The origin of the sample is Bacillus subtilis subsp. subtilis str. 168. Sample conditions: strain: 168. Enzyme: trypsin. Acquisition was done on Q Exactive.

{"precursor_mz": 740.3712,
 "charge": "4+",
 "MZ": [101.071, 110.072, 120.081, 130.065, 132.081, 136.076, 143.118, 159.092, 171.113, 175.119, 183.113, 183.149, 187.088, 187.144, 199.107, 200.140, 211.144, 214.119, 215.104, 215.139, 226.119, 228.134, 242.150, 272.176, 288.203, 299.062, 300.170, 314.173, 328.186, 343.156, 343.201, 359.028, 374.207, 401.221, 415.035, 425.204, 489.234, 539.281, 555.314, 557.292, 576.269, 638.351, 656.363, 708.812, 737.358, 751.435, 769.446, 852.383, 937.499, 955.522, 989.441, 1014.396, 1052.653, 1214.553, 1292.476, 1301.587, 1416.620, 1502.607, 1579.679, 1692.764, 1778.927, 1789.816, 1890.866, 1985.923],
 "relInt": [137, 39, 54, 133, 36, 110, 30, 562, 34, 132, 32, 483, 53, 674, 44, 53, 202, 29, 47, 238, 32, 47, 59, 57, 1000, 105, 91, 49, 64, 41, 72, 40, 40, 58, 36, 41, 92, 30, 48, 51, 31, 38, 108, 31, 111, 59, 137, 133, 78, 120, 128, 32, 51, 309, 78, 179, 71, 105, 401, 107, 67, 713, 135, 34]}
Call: TLQVDVLWLTPIYDSPQHDNGYDIR
Chance of being right: 0.99
PTMs: none
Calculated mass: 2957.4559 Da
Matched intensity: 87%
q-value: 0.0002
From protein: Trehalose-6-phosphate hydrolase (treA, P39795)
Location: 45-69
Organism: Bacillus subtilis
Order taken from the database: T1-L2, V4-D5, P16-Q17, N20-D23
Identified fragments: y_1 +R (175.119), y_2 +I (288.203), y_6 (737.358), y_7 +D (852.383), y_8 +H (989.441), y_10 +PQ (1214.553), y_11 +S (1301.587), y_12 +D (1416.620), y_12 2+ (708.812), y_13 +Y (1579.679), y_14 +I (1692.764), y_15 +P (1789.816), y_16 +T (1890.866), b_2 +TL (215.139), b_3 +Q (343.201), b_5 +VD (557.292), b_6 +V (656.363), b_7 +L (769.446), b_8 +W (955.522), y_17-H2O (1985.923), b_5-H2O (539.281), b_6-H2O (638.351), b_7-H2O (751.435), a_2 (187.144), internal-TP-CO (171.113), internal-PI-CO (183.149), internal-TP (199.107), internal-QV-CO (200.140), internal-PI (211.144), internal-VD (215.104), internal-PQ (226.119), internal-QV (228.134), internal-LQ (242.150), internal-LW-CO (272.176), internal-LW (300.170), internal-VDV (314.173), internal-DVL (328.186), internal-PIY (374.207), internal-WLT (401.221), internal-PIYD (489.234), internal-PIYDS (576.269), Imm-Q (101.071), Imm-H (110.072), Imm-Y (136.076), Imm-W (159.092)